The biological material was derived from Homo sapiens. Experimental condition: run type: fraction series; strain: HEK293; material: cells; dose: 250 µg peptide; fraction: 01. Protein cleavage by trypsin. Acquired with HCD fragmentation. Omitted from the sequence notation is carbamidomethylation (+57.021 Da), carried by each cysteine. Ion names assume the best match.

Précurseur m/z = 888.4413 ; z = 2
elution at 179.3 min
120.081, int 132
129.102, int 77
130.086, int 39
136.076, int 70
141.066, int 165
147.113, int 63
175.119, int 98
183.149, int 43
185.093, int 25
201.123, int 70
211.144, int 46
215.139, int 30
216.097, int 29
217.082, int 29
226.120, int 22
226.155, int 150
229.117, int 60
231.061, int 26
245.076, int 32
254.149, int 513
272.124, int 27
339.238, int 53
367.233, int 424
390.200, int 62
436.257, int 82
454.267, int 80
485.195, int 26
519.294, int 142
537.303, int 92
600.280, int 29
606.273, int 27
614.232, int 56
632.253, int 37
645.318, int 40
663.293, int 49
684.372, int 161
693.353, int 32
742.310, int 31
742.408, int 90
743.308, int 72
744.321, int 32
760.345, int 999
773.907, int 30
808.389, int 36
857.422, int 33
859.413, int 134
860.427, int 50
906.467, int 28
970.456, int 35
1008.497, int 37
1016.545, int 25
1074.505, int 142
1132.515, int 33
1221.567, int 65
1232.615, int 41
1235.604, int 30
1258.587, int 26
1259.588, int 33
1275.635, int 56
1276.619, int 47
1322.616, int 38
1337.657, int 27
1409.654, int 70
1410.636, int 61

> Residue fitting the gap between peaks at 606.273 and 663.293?
Peak-to-peak difference 57.020; matches glycine (G), residue mass 57.021.

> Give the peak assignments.
120.081 = imm F, 129.102 = y1-H2O, 130.086 = y1-NH3, 141.066 = b1, 147.113 = y1, 201.123 = int. LS, 216.097 = int. SQ, 217.082 = int. SE, 226.155 = a2, 254.149 = b2, 339.238 = a3, 367.233 = b3, 390.200 = y3, 436.257 = b4-H2O, 454.267 = b4, 485.195 = int. PGSEN, 537.303 = b5-H2O, 606.273 = y5, 663.293 = y6, 684.372 = b6-H2O, 760.345 = y7, 859.413 = y8, 1016.545 = b9, 1074.505 = y10, 1221.567 = y11, 1322.616 = y12, 1409.654 = y13

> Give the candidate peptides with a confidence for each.
(carb)-PLLSTFSQVPGSENEK
How sure: 99%

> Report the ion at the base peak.
The peak at m/z 760.345 belongs to y7, i.e. the last 7 residues (PGSENEK), charge 1+.

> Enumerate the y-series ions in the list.
y1, y3, y5, y6, y7, y8, y10, y11, y12 and y13.

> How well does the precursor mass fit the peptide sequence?
With a calculated m/z of 888.4441, the error comes to -3.2 ppm.

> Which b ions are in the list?
b1, b2, b3, b4 and b9.